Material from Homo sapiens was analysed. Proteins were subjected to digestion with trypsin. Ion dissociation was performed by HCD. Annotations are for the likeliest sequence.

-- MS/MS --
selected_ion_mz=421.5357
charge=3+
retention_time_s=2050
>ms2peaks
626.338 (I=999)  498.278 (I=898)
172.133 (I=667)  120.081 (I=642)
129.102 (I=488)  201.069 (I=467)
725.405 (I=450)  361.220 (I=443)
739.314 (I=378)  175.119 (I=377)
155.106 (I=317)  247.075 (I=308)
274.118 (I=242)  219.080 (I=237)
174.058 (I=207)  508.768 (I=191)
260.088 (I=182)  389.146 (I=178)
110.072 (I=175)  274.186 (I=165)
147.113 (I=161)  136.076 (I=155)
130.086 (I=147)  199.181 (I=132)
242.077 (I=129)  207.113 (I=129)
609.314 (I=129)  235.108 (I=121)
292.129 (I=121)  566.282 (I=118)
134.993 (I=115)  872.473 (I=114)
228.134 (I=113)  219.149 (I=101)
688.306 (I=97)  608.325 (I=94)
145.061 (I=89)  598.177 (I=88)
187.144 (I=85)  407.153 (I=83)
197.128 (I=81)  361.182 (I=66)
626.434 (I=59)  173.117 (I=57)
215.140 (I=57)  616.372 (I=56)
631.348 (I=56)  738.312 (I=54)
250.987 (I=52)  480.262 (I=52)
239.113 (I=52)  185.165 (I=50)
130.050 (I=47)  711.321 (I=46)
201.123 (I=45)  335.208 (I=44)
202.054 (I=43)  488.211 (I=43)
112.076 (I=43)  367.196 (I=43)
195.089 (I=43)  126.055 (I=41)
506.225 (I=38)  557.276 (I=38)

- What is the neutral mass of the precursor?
  1261.585 Da, the result of (m/z minus 1.00728) times 3.

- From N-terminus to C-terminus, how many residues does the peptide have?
  Residues: 11.

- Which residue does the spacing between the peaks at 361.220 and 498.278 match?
  The separation is 137.058, consistent with histidine (H) at residue mass 137.059.

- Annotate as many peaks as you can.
  626.338 [y5] | 498.278 [y4] | 120.081 [imm. F] | 725.405 [y6] | 361.220 [y3] | 175.119 [y1] | 247.075 [b2] | 274.118 [GSF-H2O internal] | 219.080 [a2] | 508.768 [y9^2] | 260.088 [DGS internal] | 110.072 [imm. H] | 274.186 [y2] | 242.077 [DGS-H2O internal] | 207.113 [SF-CO internal] | 609.314 [y5-NH3] | 235.108 [SF internal] | 292.129 [GSF internal] | 566.282 [y10^2] | 872.473 [y7] | 228.134 [VQ internal] | 608.325 [y5-H2O] | 145.061 [GS internal] | 407.153 [DGSF internal] | 557.276 [y10-H2O^2]

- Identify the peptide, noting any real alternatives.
  1. MDGSFVQHSVR (secure, 99%)

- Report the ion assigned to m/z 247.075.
  m/z 247.075 is assigned as b2, that is, the first 2 residues (MD), charge 1+.

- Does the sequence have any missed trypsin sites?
  No site was missed.

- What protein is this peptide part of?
  Zinc finger and BTB domain-containing protein 48 (ZBTB48, P10074), residues 1 to 11.